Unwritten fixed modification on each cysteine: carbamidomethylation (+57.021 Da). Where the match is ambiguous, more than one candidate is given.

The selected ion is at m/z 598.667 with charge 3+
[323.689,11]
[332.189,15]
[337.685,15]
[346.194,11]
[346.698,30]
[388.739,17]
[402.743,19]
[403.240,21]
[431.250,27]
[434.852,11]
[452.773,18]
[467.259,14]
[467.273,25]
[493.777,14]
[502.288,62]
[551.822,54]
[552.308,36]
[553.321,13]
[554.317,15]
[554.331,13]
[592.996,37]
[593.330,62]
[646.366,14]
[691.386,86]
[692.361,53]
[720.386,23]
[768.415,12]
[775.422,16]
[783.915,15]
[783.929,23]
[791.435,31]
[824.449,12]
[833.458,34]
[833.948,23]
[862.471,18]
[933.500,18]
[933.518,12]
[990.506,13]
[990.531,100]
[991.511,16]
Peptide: KVQTPHLGAAVMTEAIK (very high, 99%)
Modifications: none | Elemental formula: C79H136N22O23S | Share of listed intensity explained: 69%
Assigned peaks: {"692.36": "y6", "791.44": "y7", "862.47": "y8", "933.50": "y9", "467.26": "y9(2+)", "990.53": "y10", "552.31": "y11(2+)", "783.92": "y15(2+)", "833.46": "y16(2+)", "554.33": "b5", "691.39": "b6", "346.19": "b6(2+)", "402.74": "b7(2+)", "431.25": "b8(2+)", "502.29": "b10(2+)", "551.82": "b11(2+)", "824.45": "b16(2+)", "337.69": "b6-NH3(2+)", "493.78": "b10-NH3(2+)", "593.00": "p-NH3(3+)", "593.33": "p-NH3(3+) isotope"}

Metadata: Derived from Candidatus Lokiarchaeum ossiferum. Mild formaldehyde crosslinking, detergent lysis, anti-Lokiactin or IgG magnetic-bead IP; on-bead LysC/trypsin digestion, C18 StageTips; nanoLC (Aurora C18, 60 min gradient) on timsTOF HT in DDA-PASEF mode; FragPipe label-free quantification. Recorded for this sample: material: formaldehyde-crosslinked cell lysate; treatment: IgG beads (control); extract: immunoprecipitation, on-bead digest. Protease for the digest: trypsin. Instrument | timsTOF HT.